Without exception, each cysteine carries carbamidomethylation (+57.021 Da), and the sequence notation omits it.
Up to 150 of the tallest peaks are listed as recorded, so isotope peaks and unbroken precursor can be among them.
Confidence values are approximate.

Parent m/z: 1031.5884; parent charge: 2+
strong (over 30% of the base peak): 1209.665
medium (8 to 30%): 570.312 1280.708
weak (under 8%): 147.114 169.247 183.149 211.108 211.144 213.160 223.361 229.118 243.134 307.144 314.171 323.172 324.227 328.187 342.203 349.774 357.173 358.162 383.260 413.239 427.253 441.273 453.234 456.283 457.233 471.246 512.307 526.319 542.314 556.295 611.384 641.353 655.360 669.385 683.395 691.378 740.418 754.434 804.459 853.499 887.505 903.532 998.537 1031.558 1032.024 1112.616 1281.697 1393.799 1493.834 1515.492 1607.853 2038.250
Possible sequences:
#1 LEVEVVLAPPQPSLALVCK: 0.99
Mods: only the fixed ones | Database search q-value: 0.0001 | Protein's organism: Nitrososphaera viennensis | Measured neutral mass: 2061.162 Da | Stretches of unproven order: L1-E2, P10-Q11, P12-V17
Peak annotations: 147.114: y1 | 211.108: int. EV-H2O | 213.160: int. VL | 229.118: int. EV | 243.134: b2 | 307.144: y2 | 323.172: int. PPQ | 328.187: int. VEV | 342.203: b3 | 358.162: int. EVE | 427.253: int. VEVV | 441.273: int. EVVL | 453.234: b4-H2O | 457.233: int. EVEV | 471.246: b4 | 570.312: b5 | 669.385: b6 | 853.499: b8 | 887.505: y8 | 998.537: y9-NH3 | 1112.616: y10 | 1209.665: y11 | 1280.708: y12 | 1393.799: y13

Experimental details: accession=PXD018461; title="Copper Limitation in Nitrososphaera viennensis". Species sampled: Nitrososphaera viennensis EN76. Sample conditions: strain: EN76; material: cells; treatment: copper limitation (TETA chelator); time: 13 days; extract: TRIzol protein extract. Digestion enzyme: trypsin. Mass spectrometer: Q Exactive Plus. The peak lists were processed by MaxQuant, which moves fragments of known charge to their 1+ m/z.